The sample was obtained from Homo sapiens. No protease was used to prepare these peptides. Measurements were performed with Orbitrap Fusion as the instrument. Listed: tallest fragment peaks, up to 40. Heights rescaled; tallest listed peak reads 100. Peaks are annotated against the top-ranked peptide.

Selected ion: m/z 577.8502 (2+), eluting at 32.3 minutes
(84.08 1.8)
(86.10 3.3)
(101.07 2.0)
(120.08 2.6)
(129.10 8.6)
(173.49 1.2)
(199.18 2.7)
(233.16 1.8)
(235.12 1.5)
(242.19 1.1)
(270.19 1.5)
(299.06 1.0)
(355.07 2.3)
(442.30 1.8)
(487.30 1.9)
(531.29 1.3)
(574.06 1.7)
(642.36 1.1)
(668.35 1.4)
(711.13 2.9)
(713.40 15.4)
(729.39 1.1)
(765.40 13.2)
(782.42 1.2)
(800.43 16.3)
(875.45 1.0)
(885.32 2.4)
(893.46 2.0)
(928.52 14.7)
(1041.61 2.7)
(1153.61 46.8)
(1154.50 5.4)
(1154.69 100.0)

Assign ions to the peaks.
84.08 (immonium K-NH3), 86.10 (immonium L/I), 101.07 (immonium Q), 199.18 (a2), 442.30 (b4), 487.30 (y4), 713.40 (y6), 782.42 (y7-H2O), 800.43 (y7), 928.52 (y8), 1041.61 (y9), 1154.69 (p)

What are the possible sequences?
ILKSPEIQRA (high, 99%)

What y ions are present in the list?
y4, y6, y7, y8 and y9.

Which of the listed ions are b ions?
b4.

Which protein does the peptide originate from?
Large ribosomal subunit protein uL4 (RPL4, P36578), residues 292 to 301.